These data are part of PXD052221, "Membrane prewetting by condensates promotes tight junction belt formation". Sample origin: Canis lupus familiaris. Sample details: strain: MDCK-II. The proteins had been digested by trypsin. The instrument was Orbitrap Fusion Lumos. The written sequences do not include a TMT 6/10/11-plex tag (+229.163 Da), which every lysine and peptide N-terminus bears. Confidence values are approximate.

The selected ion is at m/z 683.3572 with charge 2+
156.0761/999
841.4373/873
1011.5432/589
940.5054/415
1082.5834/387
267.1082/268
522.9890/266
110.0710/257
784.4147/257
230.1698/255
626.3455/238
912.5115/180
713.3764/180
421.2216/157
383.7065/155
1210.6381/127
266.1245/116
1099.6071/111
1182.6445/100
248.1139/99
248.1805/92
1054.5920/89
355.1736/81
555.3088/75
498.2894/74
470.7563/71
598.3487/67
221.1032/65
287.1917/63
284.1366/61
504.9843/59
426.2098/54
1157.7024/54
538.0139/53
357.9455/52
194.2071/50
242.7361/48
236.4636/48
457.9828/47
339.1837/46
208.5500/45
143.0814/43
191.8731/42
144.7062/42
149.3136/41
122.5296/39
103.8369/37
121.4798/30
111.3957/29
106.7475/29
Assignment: GPNGASAGVAAQH
P(correct): 99%
Elemental formula: C54[13C]4H93N18[15N]O19
Calculated mass: 1364.7000 Da
Mass error: -0.1 ppm
Intensity explained: 76%
Source protein: Pyruvate dehydrogenase E1 component subunit beta (LOC119879505, A0A8C0QQV7)
Organism: Canis lupus
Observed mass: 1364.700 Da
Residues the ladder does not order: P2-N3
Peak labels:
156.0761/999 (y1)
841.4373/873 (b8)
1011.5432/589 (b10)
940.5054/415 (b9)
1082.5834/387 (b11)
267.1082/268 (y2-NH3)
522.9890/266 (n/a)
110.0710/257 (imm. H)
784.4147/257 (b7)
230.1698/255 (intact tag)
626.3455/238 (b5)
912.5115/180 (a9)
713.3764/180 (b6)
421.2216/157 (n/a)
383.7065/155 (n/a)
1210.6381/127 (b12)
266.1245/116 (y2-H2O)
1099.6071/111 (n/a)
1182.6445/100 (a12)
248.1139/99 (n/a)
248.1805/92 (n/a)
1054.5920/89 (a11)
355.1736/81 (y3)
555.3088/75 (b4)
498.2894/74 (b3)
470.7563/71 (n/a)
598.3487/67 (a5)
221.1032/65 (n/a)
287.1917/63 (b1)
284.1366/61 (y2)
504.9843/59 (n/a)
426.2098/54 (y4)
1157.7024/54 (n/a)
538.0139/53 (n/a)
357.9455/52 (n/a)
194.2071/50 (n/a)
242.7361/48 (n/a)
236.4636/48 (n/a)
457.9828/47 (n/a)
339.1837/46 (n/a)
208.5500/45 (n/a)
143.0814/43 (int. AA)
191.8731/42 (n/a)
144.7062/42 (n/a)
149.3136/41 (n/a)
122.5296/39 (n/a)
103.8369/37 (n/a)
121.4798/30 (n/a)
111.3957/29 (n/a)
106.7475/29 (n/a)